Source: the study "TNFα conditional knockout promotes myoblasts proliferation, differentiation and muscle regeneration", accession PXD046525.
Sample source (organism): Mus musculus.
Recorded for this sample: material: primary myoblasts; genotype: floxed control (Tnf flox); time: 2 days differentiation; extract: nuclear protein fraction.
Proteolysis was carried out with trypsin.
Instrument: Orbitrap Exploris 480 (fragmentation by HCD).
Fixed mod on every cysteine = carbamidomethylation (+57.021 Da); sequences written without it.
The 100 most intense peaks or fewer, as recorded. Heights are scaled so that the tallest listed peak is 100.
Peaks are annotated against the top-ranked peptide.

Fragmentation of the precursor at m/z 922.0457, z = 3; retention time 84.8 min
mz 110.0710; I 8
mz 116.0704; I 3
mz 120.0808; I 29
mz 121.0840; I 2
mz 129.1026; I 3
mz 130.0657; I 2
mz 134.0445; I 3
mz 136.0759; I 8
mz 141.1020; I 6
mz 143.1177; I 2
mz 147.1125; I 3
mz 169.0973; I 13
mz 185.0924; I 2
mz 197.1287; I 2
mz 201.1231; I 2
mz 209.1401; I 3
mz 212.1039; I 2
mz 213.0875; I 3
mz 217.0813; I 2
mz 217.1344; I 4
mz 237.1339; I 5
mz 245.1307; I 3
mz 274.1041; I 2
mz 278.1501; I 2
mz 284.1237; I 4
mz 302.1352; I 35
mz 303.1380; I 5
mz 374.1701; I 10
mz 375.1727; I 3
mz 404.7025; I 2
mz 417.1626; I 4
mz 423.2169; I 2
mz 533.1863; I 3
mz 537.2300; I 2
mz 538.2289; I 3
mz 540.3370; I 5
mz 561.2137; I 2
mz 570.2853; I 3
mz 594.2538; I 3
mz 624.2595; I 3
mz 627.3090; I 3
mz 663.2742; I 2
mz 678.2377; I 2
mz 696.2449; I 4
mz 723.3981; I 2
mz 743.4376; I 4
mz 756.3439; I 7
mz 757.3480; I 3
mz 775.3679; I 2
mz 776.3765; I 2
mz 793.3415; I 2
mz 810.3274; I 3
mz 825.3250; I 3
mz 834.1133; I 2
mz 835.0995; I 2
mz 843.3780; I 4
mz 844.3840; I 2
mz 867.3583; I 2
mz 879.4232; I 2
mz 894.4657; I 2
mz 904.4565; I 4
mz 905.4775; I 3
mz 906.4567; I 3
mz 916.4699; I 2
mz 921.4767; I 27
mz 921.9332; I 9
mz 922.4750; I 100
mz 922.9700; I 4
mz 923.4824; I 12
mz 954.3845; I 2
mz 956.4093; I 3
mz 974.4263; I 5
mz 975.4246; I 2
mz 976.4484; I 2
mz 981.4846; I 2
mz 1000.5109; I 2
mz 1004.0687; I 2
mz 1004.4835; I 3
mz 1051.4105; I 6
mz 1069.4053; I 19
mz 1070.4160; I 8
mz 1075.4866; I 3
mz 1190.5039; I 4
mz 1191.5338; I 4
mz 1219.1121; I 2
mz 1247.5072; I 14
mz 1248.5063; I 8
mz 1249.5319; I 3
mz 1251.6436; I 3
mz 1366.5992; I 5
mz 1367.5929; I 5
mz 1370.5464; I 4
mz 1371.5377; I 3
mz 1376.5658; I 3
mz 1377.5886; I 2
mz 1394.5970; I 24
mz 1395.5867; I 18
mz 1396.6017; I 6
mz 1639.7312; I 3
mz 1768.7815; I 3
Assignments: y3+ = 302.14, F immonium = 120.08, b12+ = 1394.60, b11+ = 1247.51, int PA = 169.10, int PFE = 374.17, Y immonium = 136.08, b11+ M+1 = 1248.51, H immonium = 110.07, b6+ = 756.34, int PA-CO = 141.10, y3+ M+1 = 303.14, a12+ = 1366.60, a12+ M+1 = 1367.59, b8+ = 974.43, b2+ = 237.13, y13+ = 1370.55, int FP-CO = 217.13, y3-H2O+ = 284.12, b7+ = 843.38, y4+ = 417.16, b10+ = 1190.50, b6+ M+1 = 757.35, b12-H2O+ = 1376.57, y1+ = 134.04, b4+ = 570.29, b9++ = 538.23, b8-H2O+ = 956.41, int FP = 245.13, b5+ = 627.31, int PFEYG = 594.25, int DP = 213.09, b9+ = 1075.49, a2+ = 209.14, int PFE M+1 = 375.17, b11++ = 624.26, b3+ = 423.22, int ES = 217.08, int GES = 274.10, b8+ M+1 = 975.42, b7+ M+1 = 844.38, int DP-CO = 185.09, F immonium M+1 = 121.08, y6+ = 561.21
Candidates: {"HVWFGESMTDGFPFEYGSEGSDPAD": "99%"}
Modifications: none
Formula: C124H162N28O43S
Mass error: +2.9 ppm
Explained intensity: 46%
Cleavages seen: 15 of 24
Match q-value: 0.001
Cleavage: one end was not made by the enzyme
Order not fixed by the main ion series: H1-V2, P13-E19, G20-S21, P23-A24